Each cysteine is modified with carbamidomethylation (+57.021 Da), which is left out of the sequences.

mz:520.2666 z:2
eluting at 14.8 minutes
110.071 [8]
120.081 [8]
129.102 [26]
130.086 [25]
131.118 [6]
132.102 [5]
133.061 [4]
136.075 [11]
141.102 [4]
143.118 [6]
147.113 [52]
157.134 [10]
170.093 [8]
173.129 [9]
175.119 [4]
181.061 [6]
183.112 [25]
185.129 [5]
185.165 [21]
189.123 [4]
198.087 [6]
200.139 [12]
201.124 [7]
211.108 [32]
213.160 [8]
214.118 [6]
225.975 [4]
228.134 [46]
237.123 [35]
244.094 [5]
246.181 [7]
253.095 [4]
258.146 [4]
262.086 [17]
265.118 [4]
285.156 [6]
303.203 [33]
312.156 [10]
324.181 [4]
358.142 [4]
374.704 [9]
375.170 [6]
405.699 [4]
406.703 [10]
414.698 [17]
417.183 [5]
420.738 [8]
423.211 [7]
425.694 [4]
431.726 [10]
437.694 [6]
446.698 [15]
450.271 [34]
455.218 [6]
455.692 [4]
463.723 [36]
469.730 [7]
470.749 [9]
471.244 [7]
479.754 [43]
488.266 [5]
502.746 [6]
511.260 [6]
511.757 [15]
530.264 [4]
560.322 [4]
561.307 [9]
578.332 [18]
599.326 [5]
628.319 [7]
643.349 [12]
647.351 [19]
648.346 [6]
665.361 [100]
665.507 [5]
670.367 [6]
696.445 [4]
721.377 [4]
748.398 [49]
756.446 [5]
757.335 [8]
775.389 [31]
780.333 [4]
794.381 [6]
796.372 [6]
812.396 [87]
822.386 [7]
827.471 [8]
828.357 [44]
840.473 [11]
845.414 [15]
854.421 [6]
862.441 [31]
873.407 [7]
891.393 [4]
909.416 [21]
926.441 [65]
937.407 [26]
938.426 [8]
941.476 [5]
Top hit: LNM[Oxidation]SQFGVK - 99%
Modifications: oxidation on M3; Formula: C45H74N12O14S; Calculated mass: 1038.5168 Da; Intensity explained: 56%; Bond coverage: 8 of 8; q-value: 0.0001; Protein match: Dehydrogenase/reductase 9 (DHRS9, A0A2U9AVC4); Location: 192-200; Observed mass: 1038.519 Da; Order not shown by the fragments: none
Fragment annotation:
120.081 immonium F
129.102 y1-H2O
130.086 y1-NH3
147.113 y1
200.139 a2
211.108 b2-NH3
228.134 b2
246.181 y2
262.086 internal NM[Oxidation]
303.203 y3
324.181 y6-H2O++
358.142 b3-NH3
374.704 y7-CH4SO++
375.170 b3
406.703 y7++
431.726 y8-CH4SO++
450.271 y4
463.723 y8++
488.266 precursor-CH4SO++
511.260 precursor-H2O++
511.757 precursor-NH3++
561.307 y5-NH3
578.332 y5
647.351 y6-H2O
665.361 y6
748.398 y7-CH4SO
794.381 y7-H2O
812.396 y7
862.441 y8-CH4SO
909.416 y8-NH3
926.441 y8

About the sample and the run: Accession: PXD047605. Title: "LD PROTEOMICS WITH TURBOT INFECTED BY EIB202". Organism(s): Scophthalmus maximus. Recorded for this sample: material: liver lipid droplets; time: 48 hours post-injection; treatment: PBS injection (control). Proteolytic enzyme: trypsin. MS instrument: Q Exactive HF | fragmentation: HCD.